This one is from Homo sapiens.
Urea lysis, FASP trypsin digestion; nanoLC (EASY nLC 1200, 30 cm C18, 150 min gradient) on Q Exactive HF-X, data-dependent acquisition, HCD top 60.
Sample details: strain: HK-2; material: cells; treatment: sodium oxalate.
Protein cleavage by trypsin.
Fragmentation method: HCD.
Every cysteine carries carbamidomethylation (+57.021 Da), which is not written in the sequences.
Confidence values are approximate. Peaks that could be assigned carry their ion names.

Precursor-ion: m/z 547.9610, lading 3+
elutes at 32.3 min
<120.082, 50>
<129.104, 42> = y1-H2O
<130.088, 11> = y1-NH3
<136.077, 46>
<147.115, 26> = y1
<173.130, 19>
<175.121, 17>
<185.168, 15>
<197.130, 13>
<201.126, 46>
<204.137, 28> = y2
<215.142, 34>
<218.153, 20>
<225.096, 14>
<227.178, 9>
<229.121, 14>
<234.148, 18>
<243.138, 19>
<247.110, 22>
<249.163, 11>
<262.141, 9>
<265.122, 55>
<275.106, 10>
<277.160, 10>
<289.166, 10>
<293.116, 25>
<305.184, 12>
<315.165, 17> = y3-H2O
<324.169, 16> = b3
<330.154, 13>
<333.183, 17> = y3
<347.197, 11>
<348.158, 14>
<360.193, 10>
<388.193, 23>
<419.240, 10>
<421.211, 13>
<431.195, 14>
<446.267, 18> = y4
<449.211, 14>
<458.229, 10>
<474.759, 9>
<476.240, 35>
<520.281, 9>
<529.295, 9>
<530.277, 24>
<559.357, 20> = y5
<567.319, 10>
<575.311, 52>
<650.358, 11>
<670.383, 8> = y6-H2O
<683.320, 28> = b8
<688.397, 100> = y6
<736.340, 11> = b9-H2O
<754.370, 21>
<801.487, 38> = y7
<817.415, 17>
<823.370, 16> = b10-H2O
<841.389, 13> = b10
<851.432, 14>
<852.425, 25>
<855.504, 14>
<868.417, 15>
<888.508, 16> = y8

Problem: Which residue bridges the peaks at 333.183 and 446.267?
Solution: That is a gap of 113.084, so it matches leucine or isoleucine (L/I) (residue mass 113.084).

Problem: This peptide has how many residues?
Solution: It has 17 residues.

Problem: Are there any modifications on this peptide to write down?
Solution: No reportable modification.

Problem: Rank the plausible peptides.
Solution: SHVSTGGGASLELLEGK (0.99)

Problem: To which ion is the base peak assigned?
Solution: That peak, m/z 688.397, is y6: the last 6 residues (ELLEGK), charge 1+.

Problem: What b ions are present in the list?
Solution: b3, b8 and b10.

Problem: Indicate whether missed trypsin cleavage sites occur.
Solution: No site was missed.

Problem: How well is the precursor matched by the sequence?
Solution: With a calculated m/z of 547.9529, the error comes to +14.7 ppm.